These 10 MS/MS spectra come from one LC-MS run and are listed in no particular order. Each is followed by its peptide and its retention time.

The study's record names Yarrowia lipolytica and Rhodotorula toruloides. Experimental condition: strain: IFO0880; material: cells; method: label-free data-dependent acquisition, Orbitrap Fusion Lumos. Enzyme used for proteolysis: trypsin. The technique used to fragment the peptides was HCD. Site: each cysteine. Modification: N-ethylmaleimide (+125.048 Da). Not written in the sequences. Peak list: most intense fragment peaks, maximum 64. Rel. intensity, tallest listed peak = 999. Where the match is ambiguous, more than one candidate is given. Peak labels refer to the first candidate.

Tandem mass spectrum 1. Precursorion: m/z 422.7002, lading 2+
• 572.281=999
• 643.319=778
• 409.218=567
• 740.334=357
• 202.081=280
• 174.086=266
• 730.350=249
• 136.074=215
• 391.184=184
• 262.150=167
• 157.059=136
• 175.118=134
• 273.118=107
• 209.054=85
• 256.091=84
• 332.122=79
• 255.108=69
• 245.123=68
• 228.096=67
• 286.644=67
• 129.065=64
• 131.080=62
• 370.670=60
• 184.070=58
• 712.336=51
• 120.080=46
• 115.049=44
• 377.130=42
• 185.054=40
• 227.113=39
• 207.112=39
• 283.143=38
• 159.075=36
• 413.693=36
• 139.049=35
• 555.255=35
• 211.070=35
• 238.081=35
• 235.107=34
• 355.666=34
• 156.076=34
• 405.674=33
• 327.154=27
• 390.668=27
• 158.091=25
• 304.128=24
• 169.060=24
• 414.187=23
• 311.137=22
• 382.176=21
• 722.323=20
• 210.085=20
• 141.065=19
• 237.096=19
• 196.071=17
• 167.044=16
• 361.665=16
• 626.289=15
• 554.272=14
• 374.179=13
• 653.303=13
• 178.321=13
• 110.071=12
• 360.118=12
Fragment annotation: [(120.080, "F immonium"), (131.080, "int. SA-CO"), (136.074, "Y immonium"), (141.065, "int. SA-H2O"), (158.091, "y(1)-NH3"), (159.075, "int. SA"), (174.086, "a(2)"), (175.118, "y(1)"), (184.070, "b(2)-H2O"), (185.054, "b(2)-NH3"), (202.081, "b(2)"), (207.112, "int. AY-CO"), (235.107, "int. AY"), (245.123, "a(3)"), (255.108, "b(3)-H2O"), (256.091, "b(3)-NH3"), (262.150, "y(2)"), (273.118, "b(3)"), (283.143, "int. YF-CO"), (286.644, "y(4)(2+)"), (311.137, "int. YF"), (382.176, "int. AYF"), (409.218, "y(3)"), (413.693, "precursor-H2O(2+)"), (414.187, "precursor-NH3(2+)"), (554.272, "y(4)-H2O"), (555.255, "y(4)-NH3"), (572.281, "y(4)"), (626.289, "y(5)-NH3"), (643.319, "y(5)"), (712.336, "y(6)-H2O"), (730.350, "y(6)")]
Candidate peptides:
1. NSAYFSR	0.99
RT (min): 24.4

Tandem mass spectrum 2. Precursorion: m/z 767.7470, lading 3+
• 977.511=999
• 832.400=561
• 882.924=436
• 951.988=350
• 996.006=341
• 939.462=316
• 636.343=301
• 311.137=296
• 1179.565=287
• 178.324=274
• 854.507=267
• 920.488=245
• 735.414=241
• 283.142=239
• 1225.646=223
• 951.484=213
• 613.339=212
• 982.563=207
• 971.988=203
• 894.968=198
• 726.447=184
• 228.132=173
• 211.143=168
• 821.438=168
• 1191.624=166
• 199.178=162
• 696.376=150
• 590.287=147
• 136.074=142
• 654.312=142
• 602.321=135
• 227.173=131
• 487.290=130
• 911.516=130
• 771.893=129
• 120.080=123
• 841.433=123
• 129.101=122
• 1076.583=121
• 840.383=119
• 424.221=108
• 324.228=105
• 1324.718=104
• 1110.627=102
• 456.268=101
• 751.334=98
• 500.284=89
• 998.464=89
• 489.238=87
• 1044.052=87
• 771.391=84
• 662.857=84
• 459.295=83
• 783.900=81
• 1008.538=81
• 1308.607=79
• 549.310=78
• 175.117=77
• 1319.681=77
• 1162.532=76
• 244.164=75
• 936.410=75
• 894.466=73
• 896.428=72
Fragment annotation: [(120.080, "F immonium"), (175.117, "y(1)"), (456.268, "b(8)(2+)"), (500.284, "b(4)"), (549.310, "y(4)"), (613.339, "b(11)(2+)"), (636.343, "y(5)"), (662.857, "b(12)(2+)"), (726.447, "b(6)"), (735.414, "y(6)"), (783.900, "b(15)(2+)"), (854.507, "b(7)"), (911.516, "b(8)"), (920.488, "y(8)"), (977.511, "y(9)"), (982.563, "b(9)"), (1076.583, "y(10)"), (1110.627, "b(10)"), (1191.624, "y(11)"), (1225.646, "b(11)"), (1319.681, "y(12)"), (1324.718, "b(12)")]
Candidate peptides:
1. LRTEILQGAQDVGGQVSNFLR	0.99
RT (min): 77.4

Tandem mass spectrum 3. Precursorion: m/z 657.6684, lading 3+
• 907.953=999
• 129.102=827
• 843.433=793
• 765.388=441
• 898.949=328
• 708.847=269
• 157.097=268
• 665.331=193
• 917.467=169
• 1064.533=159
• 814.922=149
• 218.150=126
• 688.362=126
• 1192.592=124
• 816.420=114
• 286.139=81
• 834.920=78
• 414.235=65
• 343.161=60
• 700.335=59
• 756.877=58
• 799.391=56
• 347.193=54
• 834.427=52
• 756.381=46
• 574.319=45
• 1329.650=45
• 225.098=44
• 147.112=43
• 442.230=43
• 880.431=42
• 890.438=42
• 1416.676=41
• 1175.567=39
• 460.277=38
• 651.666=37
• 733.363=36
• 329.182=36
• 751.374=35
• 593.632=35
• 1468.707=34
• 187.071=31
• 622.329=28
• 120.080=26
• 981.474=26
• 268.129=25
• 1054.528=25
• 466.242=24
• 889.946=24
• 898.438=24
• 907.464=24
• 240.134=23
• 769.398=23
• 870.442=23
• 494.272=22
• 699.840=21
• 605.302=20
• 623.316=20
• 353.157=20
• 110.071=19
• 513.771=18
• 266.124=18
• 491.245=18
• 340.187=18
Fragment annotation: [(110.071, "H immonium"), (120.080, "F immonium"), (129.102, "a(2)"), (147.112, "y(1)"), (157.097, "b(2)"), (187.071, "int. EG"), (218.150, "y(2)"), (225.098, "int. SH"), (266.124, "int. HQ"), (268.129, "b(3)-H2O"), (286.139, "b(3)"), (329.182, "y(3)-H2O"), (343.161, "b(4)"), (347.193, "y(3)"), (353.157, "int. SHQ"), (414.235, "a(5)"), (442.230, "b(5)"), (460.277, "y(4)"), (466.242, "int. LSHQ"), (574.319, "y(5)"), (651.666, "precursor-H2O(3+)"), (665.331, "y(11)(2+)"), (688.362, "y(6)"), (699.840, "y(12)-H2O(2+)"), (700.335, "y(12)-NH3(2+)"), (708.847, "y(12)(2+)"), (756.381, "y(13)-H2O(2+)"), (756.877, "y(13)-NH3(2+)"), (765.388, "y(13)(2+)"), (799.391, "y(7)-NH3"), (814.922, "y(14)(2+)"), (816.420, "y(7)"), (834.427, "y(15)-H2O(2+)"), (834.920, "y(15)-NH3(2+)"), (843.433, "y(15)(2+)"), (890.438, "b(9)-NH3"), (898.949, "y(16)-H2O(2+)"), (907.464, "b(9)"), (907.953, "y(16)(2+)"), (917.467, "y(8)"), (1054.528, "b(10)"), (1064.533, "y(9)"), (1175.567, "y(10)-NH3"), (1192.592, "y(10)"), (1329.650, "y(11)"), (1416.676, "y(12)")]
Candidate peptides:
1. GVEGVLSHQFTQNNLEAK	0.99
RT (min): 53.0

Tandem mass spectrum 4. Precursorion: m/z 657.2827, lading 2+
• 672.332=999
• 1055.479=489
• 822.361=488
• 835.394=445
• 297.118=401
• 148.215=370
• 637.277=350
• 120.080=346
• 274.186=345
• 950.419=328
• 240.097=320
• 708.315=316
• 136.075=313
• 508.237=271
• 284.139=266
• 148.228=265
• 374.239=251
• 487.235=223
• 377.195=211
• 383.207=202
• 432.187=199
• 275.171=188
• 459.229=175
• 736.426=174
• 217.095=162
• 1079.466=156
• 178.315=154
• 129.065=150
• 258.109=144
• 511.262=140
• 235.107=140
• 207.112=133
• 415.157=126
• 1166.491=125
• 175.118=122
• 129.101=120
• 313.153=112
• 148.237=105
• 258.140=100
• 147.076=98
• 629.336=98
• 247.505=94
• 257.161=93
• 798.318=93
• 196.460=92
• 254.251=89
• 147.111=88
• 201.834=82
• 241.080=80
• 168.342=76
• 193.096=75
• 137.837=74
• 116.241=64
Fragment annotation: [(120.080, "F immonium"), (175.118, "y(1)"), (207.112, "a(2)"), (217.095, "b(2)-H2O"), (235.107, "b(2)"), (377.195, "y(3)"), (508.237, "y(4)"), (637.277, "y(5)"), (708.315, "y(6)"), (822.361, "y(7)"), (950.419, "y(8)"), (1079.466, "y(9)"), (1166.491, "y(10)")]
Candidate peptides:
1. FSEQNAEMMAR	0.99
RT (min): 37.3

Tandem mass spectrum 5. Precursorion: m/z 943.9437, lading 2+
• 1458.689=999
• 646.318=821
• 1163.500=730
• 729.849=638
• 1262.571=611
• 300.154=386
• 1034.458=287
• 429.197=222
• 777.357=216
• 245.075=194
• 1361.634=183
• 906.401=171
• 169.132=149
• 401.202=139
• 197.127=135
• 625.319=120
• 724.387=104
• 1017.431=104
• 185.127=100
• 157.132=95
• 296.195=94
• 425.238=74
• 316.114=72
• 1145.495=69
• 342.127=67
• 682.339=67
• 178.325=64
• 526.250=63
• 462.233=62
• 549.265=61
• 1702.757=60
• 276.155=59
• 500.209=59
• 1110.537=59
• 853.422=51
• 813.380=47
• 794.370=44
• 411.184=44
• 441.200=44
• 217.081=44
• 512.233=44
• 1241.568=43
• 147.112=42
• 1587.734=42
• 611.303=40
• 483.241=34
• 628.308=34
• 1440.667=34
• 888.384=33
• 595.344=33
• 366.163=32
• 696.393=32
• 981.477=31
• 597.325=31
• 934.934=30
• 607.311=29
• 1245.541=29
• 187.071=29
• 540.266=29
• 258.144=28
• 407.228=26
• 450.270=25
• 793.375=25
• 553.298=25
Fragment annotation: [(147.112, "y(1)"), (157.132, "a(2)"), (169.132, "int. PV-CO"), (185.127, "b(2)"), (187.071, "int. AD"), (197.127, "int. PV"), (217.081, "int. DE-CO"), (245.075, "int. DE"), (258.144, "y(2)-H2O"), (276.155, "y(2)"), (296.195, "int. PVV"), (300.154, "b(3)"), (316.114, "int. ADE"), (342.127, "int. DEP"), (401.202, "a(4)"), (411.184, "b(4)-H2O"), (425.238, "int. EPVV"), (429.197, "b(4)"), (441.200, "int. DEPV"), (462.233, "y(3)"), (500.209, "int. PSWE"), (526.250, "b(5)"), (549.265, "y(4)"), (553.298, "int. PVVEQ"), (597.325, "a(6)"), (607.311, "b(6)-H2O"), (625.319, "b(6)"), (628.308, "y(5)-H2O"), (646.318, "y(5)"), (682.339, "int. PVVEQE"), (696.393, "a(7)"), (724.387, "b(7)"), (729.849, "y(12)(2+)"), (777.357, "y(6)"), (794.370, "y(13)(2+)"), (853.422, "b(8)"), (888.384, "y(7)-H2O"), (906.401, "y(7)"), (934.934, "precursor-H2O(2+)"), (981.477, "b(9)"), (1017.431, "y(8)-NH3"), (1034.458, "y(8)"), (1110.537, "b(10)"), (1145.495, "y(9)-H2O"), (1163.500, "y(9)"), (1241.568, "b(11)"), (1245.541, "y(10)-NH3"), (1262.571, "y(10)"), (1361.634, "y(11)"), (1440.667, "y(12)-H2O"), (1458.689, "y(12)"), (1587.734, "y(13)"), (1702.757, "y(14)")]
Candidate peptides:
1. LADEPVVEQEMPSWEK	0.99
RT (min): 62.1

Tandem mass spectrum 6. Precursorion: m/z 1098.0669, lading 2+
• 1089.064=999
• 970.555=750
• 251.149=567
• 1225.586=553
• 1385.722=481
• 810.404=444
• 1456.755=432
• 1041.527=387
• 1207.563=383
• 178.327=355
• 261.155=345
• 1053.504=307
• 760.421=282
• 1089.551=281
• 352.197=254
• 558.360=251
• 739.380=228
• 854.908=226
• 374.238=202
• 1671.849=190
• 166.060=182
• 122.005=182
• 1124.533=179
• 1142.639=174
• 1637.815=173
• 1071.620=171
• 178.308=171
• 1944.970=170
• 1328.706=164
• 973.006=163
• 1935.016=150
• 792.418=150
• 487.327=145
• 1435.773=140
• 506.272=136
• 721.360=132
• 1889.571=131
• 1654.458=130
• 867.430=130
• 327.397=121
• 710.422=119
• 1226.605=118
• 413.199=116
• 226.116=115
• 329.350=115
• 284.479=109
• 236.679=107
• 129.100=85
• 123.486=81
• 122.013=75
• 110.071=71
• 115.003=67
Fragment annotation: [(110.071, "H immonium"), (251.149, "b(2)"), (261.155, "y(2)"), (352.197, "b(3)"), (374.238, "y(3)"), (487.327, "y(4)"), (506.272, "b(5)-H2O"), (558.360, "y(5)"), (721.360, "b(7)-H2O"), (739.380, "b(7)"), (760.421, "y(7)"), (810.404, "b(8)"), (854.908, "b(18)(2+)"), (867.430, "b(9)"), (970.555, "y(9)"), (973.006, "y(20)(2+)"), (1041.527, "y(21)(2+)"), (1053.504, "b(11)"), (1089.064, "precursor-H2O(2+)"), (1089.551, "precursor-NH3(2+)"), (1124.533, "b(12)"), (1142.639, "y(11)"), (1207.563, "b(13)-H2O"), (1225.586, "b(13)"), (1328.706, "y(13)"), (1385.722, "y(14)"), (1456.755, "y(15)"), (1671.849, "y(17)"), (1944.970, "y(20)")]
Candidate peptides:
1. IHTATSQAGGEATPISDALLNK	0.99
RT (min): 53.4

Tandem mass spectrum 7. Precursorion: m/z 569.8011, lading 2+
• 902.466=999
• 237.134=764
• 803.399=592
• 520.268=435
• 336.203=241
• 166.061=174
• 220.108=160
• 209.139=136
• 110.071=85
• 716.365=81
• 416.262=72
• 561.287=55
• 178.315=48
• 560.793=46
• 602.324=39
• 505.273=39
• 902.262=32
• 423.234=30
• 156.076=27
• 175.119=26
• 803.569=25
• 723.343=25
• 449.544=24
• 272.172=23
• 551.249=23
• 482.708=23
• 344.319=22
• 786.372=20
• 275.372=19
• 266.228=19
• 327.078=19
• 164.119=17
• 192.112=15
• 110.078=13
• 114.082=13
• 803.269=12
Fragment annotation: [(110.071, "H immonium"), (175.119, "y(1)"), (209.139, "a(2)"), (237.134, "b(2)"), (336.203, "b(3)"), (416.262, "y(3)"), (423.234, "b(4)"), (520.268, "y(9)(2+)"), (560.793, "precursor-H2O(2+)"), (561.287, "precursor-NH3(2+)"), (602.324, "y(5)"), (716.365, "y(6)"), (723.343, "b(7)"), (786.372, "y(7)-NH3"), (803.399, "y(7)"), (902.466, "y(8)")]
Candidate peptides:
1. VHVSNADLQR	0.99
RT (min): 21.3

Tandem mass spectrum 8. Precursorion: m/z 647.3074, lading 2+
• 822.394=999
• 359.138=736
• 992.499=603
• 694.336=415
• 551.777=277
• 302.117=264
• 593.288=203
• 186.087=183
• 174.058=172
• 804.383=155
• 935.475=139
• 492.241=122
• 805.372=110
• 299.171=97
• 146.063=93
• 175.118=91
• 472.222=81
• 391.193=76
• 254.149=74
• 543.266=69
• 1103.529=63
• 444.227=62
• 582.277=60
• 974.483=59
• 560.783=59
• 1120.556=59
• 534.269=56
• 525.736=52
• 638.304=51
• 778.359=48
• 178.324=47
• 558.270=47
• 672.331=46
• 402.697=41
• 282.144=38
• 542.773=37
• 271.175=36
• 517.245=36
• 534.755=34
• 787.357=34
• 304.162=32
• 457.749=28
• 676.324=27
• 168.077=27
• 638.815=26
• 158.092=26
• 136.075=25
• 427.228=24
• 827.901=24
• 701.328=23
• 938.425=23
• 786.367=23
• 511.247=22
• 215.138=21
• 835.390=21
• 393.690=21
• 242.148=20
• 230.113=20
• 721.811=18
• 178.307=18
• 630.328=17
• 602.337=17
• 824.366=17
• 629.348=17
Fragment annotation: [(146.063, "a(1)"), (158.092, "y(1)-NH3"), (174.058, "b(1)"), (175.118, "y(1)"), (186.087, "int. QG"), (230.113, "int. QT"), (242.148, "int. IQ"), (299.171, "int. QGI"), (302.117, "b(2)"), (304.162, "y(2)"), (359.138, "b(3)"), (391.193, "y(3)"), (402.697, "y(7)-H2O(2+)"), (427.228, "int. QGIQ"), (444.227, "a(4)"), (472.222, "b(4)"), (492.241, "y(4)"), (551.777, "y(10)-H2O(2+)"), (560.783, "y(10)(2+)"), (593.288, "y(5)"), (638.304, "precursor-H2O(2+)"), (676.324, "y(6)-H2O"), (694.336, "y(6)"), (701.328, "b(6)"), (804.383, "y(7)-H2O"), (805.372, "y(7)-NH3"), (822.394, "y(7)"), (935.475, "y(8)"), (974.483, "y(9)-H2O"), (992.499, "y(9)"), (1103.529, "y(10)-NH3"), (1120.556, "y(10)")]
Candidate peptides:
1. [Acetyl]-MQGIQTTTSER	0.99
RT (min): 43.8

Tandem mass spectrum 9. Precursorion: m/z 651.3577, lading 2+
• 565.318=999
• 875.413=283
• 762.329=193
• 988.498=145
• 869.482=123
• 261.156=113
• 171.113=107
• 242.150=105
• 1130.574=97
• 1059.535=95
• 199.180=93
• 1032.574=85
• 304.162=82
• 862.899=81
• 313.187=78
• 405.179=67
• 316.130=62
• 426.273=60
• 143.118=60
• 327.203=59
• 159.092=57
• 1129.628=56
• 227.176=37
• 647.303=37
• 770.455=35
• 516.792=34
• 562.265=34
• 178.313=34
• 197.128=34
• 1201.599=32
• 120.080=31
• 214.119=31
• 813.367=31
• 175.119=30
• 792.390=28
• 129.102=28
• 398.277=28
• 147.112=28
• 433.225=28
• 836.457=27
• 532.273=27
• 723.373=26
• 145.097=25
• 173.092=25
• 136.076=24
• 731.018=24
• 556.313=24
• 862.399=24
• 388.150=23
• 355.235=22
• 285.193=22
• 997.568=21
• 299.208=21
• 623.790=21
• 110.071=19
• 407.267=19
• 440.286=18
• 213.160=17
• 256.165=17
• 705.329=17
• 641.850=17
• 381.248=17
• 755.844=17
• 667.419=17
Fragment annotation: [(120.080, "F immonium"), (129.102, "y(1)-H2O"), (145.097, "a(2)"), (147.112, "y(1)"), (173.092, "b(2)"), (242.150, "a(3)"), (261.156, "y(2)"), (407.267, "int. PPVI"), (516.792, "y(9)(2+)"), (556.313, "y(10)-H2O(2+)"), (565.318, "y(10)(2+)"), (667.419, "int. PPVIIF"), (723.373, "y(6)"), (836.457, "y(7)"), (1032.574, "y(9)"), (1129.628, "y(10)")]
Candidate peptides:
1. TAPPVIIFSDNK	0.99
Probable second peptide in the scan: VAAALIDDLDER, 2+, precursor 650.84. Ions: b(2) 171.113, y(1) 175.119, y(2) 304.162, b(4) 313.187, b(5) 426.273, y(4) 532.273, y(5) 647.303, y(6) 762.329, y(7) 875.413, y(8) 988.498, y(9) 1059.535, y(10) 1130.574
RT (min): 63.6

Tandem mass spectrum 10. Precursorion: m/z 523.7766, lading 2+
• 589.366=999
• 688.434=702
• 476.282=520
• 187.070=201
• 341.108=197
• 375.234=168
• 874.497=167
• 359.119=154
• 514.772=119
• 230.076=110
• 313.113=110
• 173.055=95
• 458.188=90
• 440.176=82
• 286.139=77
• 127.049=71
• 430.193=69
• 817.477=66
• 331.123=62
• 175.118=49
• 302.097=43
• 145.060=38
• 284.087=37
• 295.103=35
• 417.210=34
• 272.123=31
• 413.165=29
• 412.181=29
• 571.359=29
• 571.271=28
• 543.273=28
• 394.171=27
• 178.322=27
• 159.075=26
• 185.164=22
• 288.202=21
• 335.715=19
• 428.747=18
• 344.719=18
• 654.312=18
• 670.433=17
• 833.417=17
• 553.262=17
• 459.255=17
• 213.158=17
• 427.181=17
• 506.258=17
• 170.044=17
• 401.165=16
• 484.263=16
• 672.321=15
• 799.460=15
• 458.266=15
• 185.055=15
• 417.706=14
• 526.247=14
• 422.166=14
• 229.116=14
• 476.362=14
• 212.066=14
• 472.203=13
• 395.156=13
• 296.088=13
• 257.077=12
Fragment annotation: [(145.060, "a(2)"), (159.075, "int. GE-CO"), (173.055, "b(2)"), (175.118, "y(1)"), (185.164, "int. VL-CO"), (187.070, "int. GE"), (212.066, "b(3)-H2O"), (213.158, "int. VL"), (229.116, "int. EV"), (230.076, "b(3)"), (284.087, "int. DGE-H2O"), (286.139, "int. GEV"), (288.202, "y(2)"), (302.097, "int. DGE"), (331.123, "a(4)"), (335.715, "y(6)-H2O(2+)"), (341.108, "b(4)-H2O"), (344.719, "y(6)(2+)"), (359.119, "b(4)"), (375.234, "y(3)"), (401.165, "int. DGEV"), (428.747, "y(8)-H2O(2+)"), (430.193, "a(5)"), (440.176, "b(5)-H2O"), (458.188, "b(5)"), (458.266, "y(4)-H2O"), (459.255, "y(4)-NH3"), (476.282, "y(4)"), (514.772, "precursor-H2O(2+)"), (543.273, "a(6)"), (553.262, "b(6)-H2O"), (571.271, "b(6)"), (571.359, "y(5)-H2O"), (589.366, "y(5)"), (654.312, "b(7)-H2O"), (672.321, "b(7)"), (688.434, "y(6)"), (799.460, "y(7)-H2O"), (817.477, "y(7)"), (874.497, "y(8)")]
Candidate peptides:
1. GDGEVLTSLR	0.99
RT (min): 44.6